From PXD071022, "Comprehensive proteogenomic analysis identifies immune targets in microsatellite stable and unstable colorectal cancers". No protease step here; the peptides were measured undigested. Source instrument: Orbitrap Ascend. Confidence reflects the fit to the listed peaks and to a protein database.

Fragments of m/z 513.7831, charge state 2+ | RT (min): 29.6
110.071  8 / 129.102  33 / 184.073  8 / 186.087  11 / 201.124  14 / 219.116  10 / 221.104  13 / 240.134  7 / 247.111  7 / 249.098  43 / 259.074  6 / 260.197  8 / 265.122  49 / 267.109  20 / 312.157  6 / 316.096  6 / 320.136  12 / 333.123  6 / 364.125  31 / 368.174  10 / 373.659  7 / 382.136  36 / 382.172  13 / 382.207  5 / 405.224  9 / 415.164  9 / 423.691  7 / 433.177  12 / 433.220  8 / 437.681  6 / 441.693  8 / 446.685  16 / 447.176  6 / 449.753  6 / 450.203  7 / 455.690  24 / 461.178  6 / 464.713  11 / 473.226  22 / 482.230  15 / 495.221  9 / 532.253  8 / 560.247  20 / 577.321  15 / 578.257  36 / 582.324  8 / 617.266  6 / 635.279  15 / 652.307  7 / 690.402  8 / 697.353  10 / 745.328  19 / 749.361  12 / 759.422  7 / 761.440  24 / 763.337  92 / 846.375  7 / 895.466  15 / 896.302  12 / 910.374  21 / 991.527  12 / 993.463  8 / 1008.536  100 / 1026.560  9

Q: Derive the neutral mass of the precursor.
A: 1025.552 Da, where the mass equals 2 times (m/z − 1.00728).

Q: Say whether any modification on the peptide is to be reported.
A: No, nothing to report.

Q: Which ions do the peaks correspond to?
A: 260.20: y2+, 577.32: y5+, 690.40: y6+, 761.44: y7+, 449.75: y8++, 895.47: b8+, 249.10: b2-NH3+, 320.14: b3-NH3+, 433.22: b4-NH3+, 749.36: b7-H2O+, 1026.56: parent+, 110.07: H immonium

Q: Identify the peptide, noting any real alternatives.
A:
  QHAISTEKI (near certain)
Probable second peptide in the scan: EHDPVGQM[Oxidation]V (2+, m/z 514.23): 265.12: y2+, 267.11: b2+, 382.14: b3+, 450.20: y4+, 578.26: b5+, 635.28: b6+, 763.34: b7+, 910.37: b8+